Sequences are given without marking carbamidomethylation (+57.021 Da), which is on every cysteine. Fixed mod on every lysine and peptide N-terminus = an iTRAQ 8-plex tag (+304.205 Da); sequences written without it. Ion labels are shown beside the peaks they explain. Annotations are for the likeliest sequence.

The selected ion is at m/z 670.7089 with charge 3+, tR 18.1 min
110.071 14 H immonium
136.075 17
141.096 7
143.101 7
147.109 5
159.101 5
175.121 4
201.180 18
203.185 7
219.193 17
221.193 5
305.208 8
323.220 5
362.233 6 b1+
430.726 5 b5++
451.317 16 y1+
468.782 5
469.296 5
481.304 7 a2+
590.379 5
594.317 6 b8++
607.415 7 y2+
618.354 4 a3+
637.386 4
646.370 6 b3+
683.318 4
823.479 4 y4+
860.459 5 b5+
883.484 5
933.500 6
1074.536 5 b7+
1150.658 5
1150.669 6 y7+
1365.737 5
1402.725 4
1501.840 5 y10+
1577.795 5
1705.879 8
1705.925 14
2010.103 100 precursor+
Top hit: GFHVDVDLTDRK - secure
Modified residues: only the fixed ones; Theoretical neutral mass: 2009.1155 Da; Mass error: -5.3 ppm; Explained intensity: 52%; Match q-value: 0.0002; Protein match: threonine--tRNA ligase (Ahy_B05g078269, A0A444Z6Q5); Protein positions: 642-653; Neutral mass: 2009.105 Da

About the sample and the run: Species: Arachis hypogaea. Sample details: run type: fraction series; material: shell; extract: high-pH reversed-phase peptide fraction; itraq channels: mixed treatment conditions. Enzyme: trypsin. The instrument used was TripleTOF 5600.